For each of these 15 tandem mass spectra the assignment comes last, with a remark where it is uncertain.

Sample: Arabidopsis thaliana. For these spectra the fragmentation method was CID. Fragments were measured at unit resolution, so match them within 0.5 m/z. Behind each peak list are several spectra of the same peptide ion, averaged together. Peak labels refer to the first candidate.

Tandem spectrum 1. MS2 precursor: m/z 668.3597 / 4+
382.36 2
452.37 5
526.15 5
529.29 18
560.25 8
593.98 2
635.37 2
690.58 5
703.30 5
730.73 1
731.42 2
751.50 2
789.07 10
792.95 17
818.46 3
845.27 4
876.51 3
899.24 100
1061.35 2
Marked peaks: 792.95 (y10++), 529.29 (y10+++), 899.24 (y12++), 560.25 (b3)
Possible identities:
1. [iTRAQ8plex]-AIAEGQPDPC[Carbamidomethyl]PLHTEWLK[iTRAQ8plex] (weak)

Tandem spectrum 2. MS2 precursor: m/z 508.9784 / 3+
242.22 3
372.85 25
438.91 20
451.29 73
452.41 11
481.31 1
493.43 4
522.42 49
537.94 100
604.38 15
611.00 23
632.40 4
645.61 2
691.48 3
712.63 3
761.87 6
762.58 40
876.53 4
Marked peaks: 451.29 (y1), 522.42 (y2), 604.38 (b3), 691.48 (b4), 762.58 (b5), 537.94 (b8++), 632.40 (y3-H2O), 372.85 (b5-H2O++), 493.43 (b7-H2O++), 452.41 (y1 13C)
Possible identities:
1. [iTRAQ8plex]-AEVSAIQAK[iTRAQ8plex] (very strong)
Molecular formula: C53[13C]14H117N17[15N]2O20; Matched intensity: 84%; From protein: Chaperone protein ClpC1, chloroplastic (CLPC1, Q9FI56); Protein positions: 545-553

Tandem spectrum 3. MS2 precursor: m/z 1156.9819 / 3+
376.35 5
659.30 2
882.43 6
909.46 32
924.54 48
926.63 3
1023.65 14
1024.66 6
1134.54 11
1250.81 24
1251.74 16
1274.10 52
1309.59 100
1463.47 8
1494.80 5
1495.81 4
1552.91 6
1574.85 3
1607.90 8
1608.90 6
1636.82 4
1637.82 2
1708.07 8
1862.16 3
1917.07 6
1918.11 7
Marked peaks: 659.30 (y6), 924.54 (y9), 1023.65 (y10), 1250.81 (y12), 1494.80 (y14), 1607.90 (y15), 1917.07 (y18), 376.35 (b1), 909.46 (b6), 1552.91 (b9), 1862.16 (b12), 1134.54 (y11-NH3), 1024.66 (y10 13C), 1251.74 (y12 13C), 1495.81 (y14 13C), 1608.90 (y15 13C), 1918.11 (y18 13C)
Possible identities:
1. [iTRAQ8plex]-AAVAYEPNK[iTRAQ8plex]PLVIEDVQVAPPQAGEVR (strong)
Molecular formula: C142[13C]14H254N40[15N]2O46; Matched intensity: 52%; From protein: Alcohol dehydrogenase class-3 (ADH2, Q96533); Protein positions: 12-38

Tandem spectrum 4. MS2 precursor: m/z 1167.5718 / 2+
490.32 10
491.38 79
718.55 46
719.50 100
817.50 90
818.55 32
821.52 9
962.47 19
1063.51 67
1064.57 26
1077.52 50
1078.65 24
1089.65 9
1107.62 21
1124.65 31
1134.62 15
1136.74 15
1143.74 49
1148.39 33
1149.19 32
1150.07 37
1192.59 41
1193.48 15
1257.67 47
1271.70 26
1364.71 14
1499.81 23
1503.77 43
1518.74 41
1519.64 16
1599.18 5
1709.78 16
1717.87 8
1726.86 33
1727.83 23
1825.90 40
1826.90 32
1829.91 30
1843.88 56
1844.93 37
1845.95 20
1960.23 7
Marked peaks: 962.47 (y8), 1077.52 (y9), 1192.59 (y10), 1843.88 (y16), 491.38 (b2), 718.55 (b4), 817.50 (b5), 1257.67 (b9), 1124.65 (b8-H2O), 1709.78 (b13-H2O), 818.55 (b5 13C), 1078.65 (y9 13C), 1193.48 (y10 13C), 1844.93 (y16 13C)
Possible identities:
1. [iTRAQ8plex]-ADLNVPLDDN[Deamidated]QNITDDTR (weak)
2. [iTRAQ8plex]-ADLNVPLDDNQN[Deamidated]ITDDTR (very weak)
3. [iTRAQ8plex]-ADLNVPLDDNQ[Deamidated]NITDDTR (very weak)
The peaks do not settle the modification site.
From protein: Phosphoglycerate kinase 2, chloroplastic (At1g56190, P50318); Protein positions: 96-113

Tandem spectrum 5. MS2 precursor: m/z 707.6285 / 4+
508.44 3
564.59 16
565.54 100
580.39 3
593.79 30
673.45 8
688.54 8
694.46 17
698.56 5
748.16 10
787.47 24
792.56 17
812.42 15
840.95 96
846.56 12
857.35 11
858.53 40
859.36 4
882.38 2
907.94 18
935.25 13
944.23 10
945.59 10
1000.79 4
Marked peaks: 564.59 (y2), 792.56 (y4), 748.16 (y10++), 812.42 (y11++), 840.95 (y12++), 846.56 (b5), 945.59 (b6), 882.38 (y13-H2O++)
Possible identities:
1. [iTRAQ8plex]-LEEVAVTTGEEDEDTILDLK[iTRAQ8plex] (strong)
Molecular formula: C108[13C]14H203N27[15N]2O46; Matched intensity: 38%; From protein: Ran-binding protein 1 homolog b (RANBP1B, Q8RWG8); Protein positions: 36-55

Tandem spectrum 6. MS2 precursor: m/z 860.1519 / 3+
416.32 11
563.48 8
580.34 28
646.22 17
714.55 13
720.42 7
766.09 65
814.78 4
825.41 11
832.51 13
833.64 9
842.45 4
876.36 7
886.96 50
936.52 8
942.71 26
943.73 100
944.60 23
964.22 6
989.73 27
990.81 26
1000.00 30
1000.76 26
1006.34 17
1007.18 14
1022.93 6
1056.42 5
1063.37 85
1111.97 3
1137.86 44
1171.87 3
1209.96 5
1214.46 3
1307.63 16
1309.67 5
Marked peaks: 580.34 (y2), 646.22 (y8++), 714.55 (y9++), 766.09 (b11++), 886.96 (b13++), 943.73 (b14++), 1000.00 (b15++), 563.48 (y2-NH3)
Possible identities:
1. [iTRAQ8plex]-AFMTADLPHELIELLEK[iTRAQ8plex] (strong)
Molecular formula: C104[13C]14H192N26[15N]2O33S; Matched intensity: 43%

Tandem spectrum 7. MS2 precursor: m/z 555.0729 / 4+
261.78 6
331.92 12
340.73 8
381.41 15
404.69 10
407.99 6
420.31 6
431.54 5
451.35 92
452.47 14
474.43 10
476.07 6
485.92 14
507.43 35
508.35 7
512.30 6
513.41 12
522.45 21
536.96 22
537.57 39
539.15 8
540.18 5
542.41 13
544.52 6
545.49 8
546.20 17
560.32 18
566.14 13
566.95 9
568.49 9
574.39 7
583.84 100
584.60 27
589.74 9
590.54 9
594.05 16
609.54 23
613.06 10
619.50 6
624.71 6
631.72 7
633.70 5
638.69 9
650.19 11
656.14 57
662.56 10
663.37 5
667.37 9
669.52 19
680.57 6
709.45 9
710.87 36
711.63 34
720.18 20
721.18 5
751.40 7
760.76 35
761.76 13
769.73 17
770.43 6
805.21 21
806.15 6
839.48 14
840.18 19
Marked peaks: 451.35 (y1), 522.45 (y2), 261.78 (y2++), 609.54 (y3), 680.57 (y4), 590.54 (y9++), 420.31 (b1), 507.43 (b2), 613.06 (b9++), 669.52 (b10++), 720.18 (b11++), 769.73 (b12++), 805.21 (b13++), 662.56 (y4-H2O), 760.76 (b12-H2O++), 452.47 (y1 13C), 508.35 (b2 13C), 663.37 (y4-H2O 13C)
Possible identities:
1. [iTRAQ8plex]-DSPALHIADLTVASAK[iTRAQ8plex] (very strong)
Molecular formula: C84[13C]14H165N25[15N]2O30; Matched intensity: 34%; From protein: Ribonuclease TUDOR 2 (TSN2, Q9FLT0); Protein positions: 554-569

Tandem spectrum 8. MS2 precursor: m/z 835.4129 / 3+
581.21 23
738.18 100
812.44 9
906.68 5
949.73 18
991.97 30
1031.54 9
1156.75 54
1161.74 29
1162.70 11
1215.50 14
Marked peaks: 1215.50 (y10), 949.73 (b7), 1161.74 (b9), 738.18 (b12++), 991.97 (b16++), 1156.75 (b19-H2O++), 1162.70 (b9 13C)
Possible identities:
1. [iTRAQ8plex]-NTASASLLVQNAESYEDTMR (weak)

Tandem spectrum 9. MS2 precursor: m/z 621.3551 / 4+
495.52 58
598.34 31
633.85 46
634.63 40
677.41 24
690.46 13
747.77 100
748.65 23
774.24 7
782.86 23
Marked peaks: 598.34 (y8++), 633.85 (y9++), 690.46 (y10++), 747.77 (y12++), 782.86 (y13++), 677.41 (a4)
Possible identities:
1. [iTRAQ8plex]-SLAEVNAGGIATAIQHHGK[iTRAQ8plex] (strong)
Molecular formula: C94[13C]14H180N32[15N]2O32; Matched intensity: 65%

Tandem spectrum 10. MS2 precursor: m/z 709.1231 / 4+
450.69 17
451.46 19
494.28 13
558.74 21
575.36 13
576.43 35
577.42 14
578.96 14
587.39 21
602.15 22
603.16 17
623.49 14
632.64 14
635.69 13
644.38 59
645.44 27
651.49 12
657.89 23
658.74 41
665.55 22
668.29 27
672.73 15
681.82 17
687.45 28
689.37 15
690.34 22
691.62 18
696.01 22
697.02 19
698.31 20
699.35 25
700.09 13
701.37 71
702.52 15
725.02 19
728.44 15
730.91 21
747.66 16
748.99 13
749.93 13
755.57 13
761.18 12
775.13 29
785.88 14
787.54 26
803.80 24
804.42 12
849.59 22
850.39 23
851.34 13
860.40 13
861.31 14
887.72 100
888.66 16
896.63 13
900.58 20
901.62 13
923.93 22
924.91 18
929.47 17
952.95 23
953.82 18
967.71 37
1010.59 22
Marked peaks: 587.39 (y5), 644.38 (y6), 701.37 (y7), 929.47 (y9), 700.09 (y13++), 728.44 (y14++), 967.71 (y18++), 576.43 (b3), 787.54 (b6), 900.58 (b7), 775.13 (b13++), 896.63 (b15++), 1010.59 (b17++), 887.72 (b15-H2O++), 577.42 (b3 13C), 645.44 (y6 13C), 702.52 (y7 13C), 901.62 (b7 13C)
Possible identities:
1. [iTRAQ8plex]-VTAPGGISFEDGIENIDIGGPAMIR (very strong)
Molecular formula: C117[13C]7H201N32[15N]O40S; Matched intensity: 39%

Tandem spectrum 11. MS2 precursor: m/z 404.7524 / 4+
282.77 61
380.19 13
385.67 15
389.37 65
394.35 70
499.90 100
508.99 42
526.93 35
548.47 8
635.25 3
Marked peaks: 282.77 (y2++), 499.90 (y6++), 526.93 (b7++)
Possible identities:
1. [iTRAQ8plex]-LSIFETGIK[iTRAQ8plex] (strong)
Molecular formula: C61[13C]14H126N16[15N]2O20; Matched intensity: 48%; From protein: ATP synthase subunit beta, chloroplastic (atpB, P19366); Protein positions: 146-154

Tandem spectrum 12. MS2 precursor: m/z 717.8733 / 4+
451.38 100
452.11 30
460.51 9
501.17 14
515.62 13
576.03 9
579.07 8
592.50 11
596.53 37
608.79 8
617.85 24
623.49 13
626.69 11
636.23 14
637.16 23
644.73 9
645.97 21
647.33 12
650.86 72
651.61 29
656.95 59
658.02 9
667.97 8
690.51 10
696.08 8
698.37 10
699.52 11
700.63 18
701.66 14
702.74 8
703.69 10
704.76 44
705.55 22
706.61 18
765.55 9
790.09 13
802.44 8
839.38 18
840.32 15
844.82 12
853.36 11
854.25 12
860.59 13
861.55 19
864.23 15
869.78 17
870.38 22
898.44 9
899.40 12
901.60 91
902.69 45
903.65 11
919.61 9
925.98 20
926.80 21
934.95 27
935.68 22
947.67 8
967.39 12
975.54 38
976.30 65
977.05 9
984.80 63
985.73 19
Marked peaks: 592.50 (y5), 901.60 (y8), 451.38 (y8++), 667.97 (y12++), 790.09 (y14++), 975.54 (y18++), 919.61 (b6), 984.80 (b16++), 902.69 (y8 13C)
Possible identities:
1. [iTRAQ8plex]-TIAETVGNTVDENGYVPVIC[Carbamidomethyl]GLSR (strong)
Molecular formula: C116[13C]7H202N33[15N]O42S; Matched intensity: 27%

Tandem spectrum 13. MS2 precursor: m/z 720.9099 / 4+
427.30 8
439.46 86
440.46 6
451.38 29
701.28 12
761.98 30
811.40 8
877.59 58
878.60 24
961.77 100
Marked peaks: 451.38 (y1), 877.59 (y5), 439.46 (y5++), 878.60 (y5 13C)
Possible identities:
1. [iTRAQ8plex]-LSSAPSLPEVQLSQYVPSLEK[iTRAQ8plex] (weak)

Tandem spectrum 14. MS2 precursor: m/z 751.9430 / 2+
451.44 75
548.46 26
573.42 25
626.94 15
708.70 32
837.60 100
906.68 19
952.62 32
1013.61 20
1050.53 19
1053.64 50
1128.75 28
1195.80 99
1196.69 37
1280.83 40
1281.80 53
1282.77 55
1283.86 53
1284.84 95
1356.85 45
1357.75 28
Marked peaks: 451.44 (y1), 1013.61 (y6), 837.60 (b5), 573.42 (b3-H2O), 906.68 (b6-H2O)
Possible identities:
1. [iTRAQ8plex]-ANTFVSQK[iTRAQ8plex] (strong)
Molecular formula: C53[13C]14H111N17[15N]2O19; Matched intensity: 25%; From protein: Malate dehydrogenase, chloroplastic (At3g47520, Q9SN86); Protein positions: 235-242

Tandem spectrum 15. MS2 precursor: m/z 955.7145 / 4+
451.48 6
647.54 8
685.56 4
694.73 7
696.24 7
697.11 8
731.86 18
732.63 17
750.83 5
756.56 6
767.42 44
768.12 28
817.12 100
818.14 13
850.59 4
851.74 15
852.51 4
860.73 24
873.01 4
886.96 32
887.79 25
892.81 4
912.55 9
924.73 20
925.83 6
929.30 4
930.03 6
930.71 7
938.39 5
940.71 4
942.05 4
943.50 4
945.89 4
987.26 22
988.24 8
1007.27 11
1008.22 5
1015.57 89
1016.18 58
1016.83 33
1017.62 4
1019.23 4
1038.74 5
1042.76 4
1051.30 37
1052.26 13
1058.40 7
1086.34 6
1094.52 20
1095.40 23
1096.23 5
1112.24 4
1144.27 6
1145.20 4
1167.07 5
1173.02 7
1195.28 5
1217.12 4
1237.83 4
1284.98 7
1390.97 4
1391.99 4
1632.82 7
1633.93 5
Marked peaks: 451.48 (y1), 756.56 (y4), 873.01 (y13++), 930.03 (y14++), 987.26 (y15++), 1015.57 (y16++), 1051.30 (y17++), 1094.52 (y18++), 1144.27 (y19++), 731.86 (b11++), 767.42 (b12++), 1632.82 (b13), 817.12 (b13++), 860.73 (b14++), 924.73 (b16++), 1038.74 (b18++), 1217.12 (b21++), 886.96 (b15-H2O++), 1633.93 (b13 13C)
Possible identities:
1. [iTRAQ8plex]-EVEDSELADVAAVSAGNNDEIGNM[Oxidation]IAEAM[Oxidation]SK[iTRAQ8plex] (strong)
Molecular formula: C143[13C]14H259N41[15N]2O62S2; Matched intensity: 52%; From protein: Chaperonin 60 subunit beta 1, chloroplastic (CPN60B1, P21240); Protein positions: 192-222